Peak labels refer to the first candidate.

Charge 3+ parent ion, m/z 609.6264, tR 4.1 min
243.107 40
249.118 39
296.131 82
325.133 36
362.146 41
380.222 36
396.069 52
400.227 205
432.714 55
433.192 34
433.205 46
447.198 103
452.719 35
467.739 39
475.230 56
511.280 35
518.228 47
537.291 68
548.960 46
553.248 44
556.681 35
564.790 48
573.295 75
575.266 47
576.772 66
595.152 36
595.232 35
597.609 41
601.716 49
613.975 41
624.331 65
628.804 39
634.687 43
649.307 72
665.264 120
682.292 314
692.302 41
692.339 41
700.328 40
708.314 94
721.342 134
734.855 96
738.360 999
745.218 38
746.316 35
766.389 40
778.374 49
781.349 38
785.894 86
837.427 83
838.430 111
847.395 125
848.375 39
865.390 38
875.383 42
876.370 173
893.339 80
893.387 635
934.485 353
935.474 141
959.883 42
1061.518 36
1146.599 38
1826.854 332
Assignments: y6 738.360 | b8 893.387 | y8 934.485 | prec 1826.854 | b6 682.292 | y3 400.227 | b8-NH3 876.370 | y6-NH3 721.342 | b8^2+ 447.198 | y13^2+ 734.855 | y7 837.427 | y10^2+ 573.295 | y4 537.291 | y5 624.331 | y10-NH3^2+ 564.790 | b5 553.248 | b8-H2O 875.383 | y8^2+ 467.739 | y11-H2O^2+ 628.804 | a8 865.390
Candidates, best first:
1. WATHGEPNPVNSHPQR [99%]
PTMs: none | Calculated mass: 1825.8608 Da | Intensity explained: 62% | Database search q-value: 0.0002

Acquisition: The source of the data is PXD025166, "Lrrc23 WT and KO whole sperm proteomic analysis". The sample was prepared from Mus musculus. Sample conditions: material: sperm; genotype: wild type; extract: urea lysate, trypsin digest. Digestion enzyme: trypsin. Spectra were acquired on timsTOF Pro.